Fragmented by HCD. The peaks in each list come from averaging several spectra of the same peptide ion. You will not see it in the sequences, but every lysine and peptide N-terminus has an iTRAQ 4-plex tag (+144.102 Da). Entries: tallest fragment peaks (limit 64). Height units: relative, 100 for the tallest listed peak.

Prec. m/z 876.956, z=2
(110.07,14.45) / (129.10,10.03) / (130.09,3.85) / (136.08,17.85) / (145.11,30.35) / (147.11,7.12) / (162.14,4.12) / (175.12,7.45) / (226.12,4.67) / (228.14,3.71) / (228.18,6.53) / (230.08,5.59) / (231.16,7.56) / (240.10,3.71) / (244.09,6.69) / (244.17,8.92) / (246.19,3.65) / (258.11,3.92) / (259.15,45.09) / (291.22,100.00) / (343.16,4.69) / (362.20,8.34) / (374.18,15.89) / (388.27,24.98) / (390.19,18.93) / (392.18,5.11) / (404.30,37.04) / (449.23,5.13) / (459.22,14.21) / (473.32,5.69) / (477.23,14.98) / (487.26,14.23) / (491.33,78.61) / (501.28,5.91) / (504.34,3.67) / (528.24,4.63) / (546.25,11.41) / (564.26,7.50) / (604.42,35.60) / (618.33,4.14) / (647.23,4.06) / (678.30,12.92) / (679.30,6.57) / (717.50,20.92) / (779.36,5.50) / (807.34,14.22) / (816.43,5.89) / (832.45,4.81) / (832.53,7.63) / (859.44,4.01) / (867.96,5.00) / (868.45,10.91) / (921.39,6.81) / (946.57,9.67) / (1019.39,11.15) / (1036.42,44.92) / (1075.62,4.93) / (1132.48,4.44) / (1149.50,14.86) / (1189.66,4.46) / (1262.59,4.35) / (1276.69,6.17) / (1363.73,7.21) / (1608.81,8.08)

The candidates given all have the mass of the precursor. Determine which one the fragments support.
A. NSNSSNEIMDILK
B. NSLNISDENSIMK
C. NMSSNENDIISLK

Result: C, NMSSNENDIISLK. Ion types: b and y; matched: 3 for A, 2 for B and 21 for C.

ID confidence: secure, 99%
Annotated peaks: 291.22 [y1], 491.33 [y3], 259.15 [b1], 1036.42 [b8], 404.30 [y2], 604.42 [y4], 145.11 [intact tag], 717.50 [y5], 390.19 [b2], 477.23 [b3], 1149.50 [b9], 807.34 [b6], 459.22 [b3-H2O], 678.30 [b5], 546.25 [b4-H2O], 1019.39 [b8-NH3], 868.45 [p-NH3++], 946.57 [y7], 362.20 [a2], 832.53 [y6], 231.16 [a1], 564.26 [b4], 1363.73 [y11], 921.39 [b7], 244.09 [internal-NE], 679.30 [b5 13C], 1276.69 [y10], 473.32 [y3-H2O], 230.08 [internal-ND], 779.36 [a6], 449.23 [a3], 867.96 [p-H2O++], 1075.62 [y8], 343.16 [internal-NDI], 1189.66 [y9], 1132.48 [b9-NH3], 1262.59 [b10]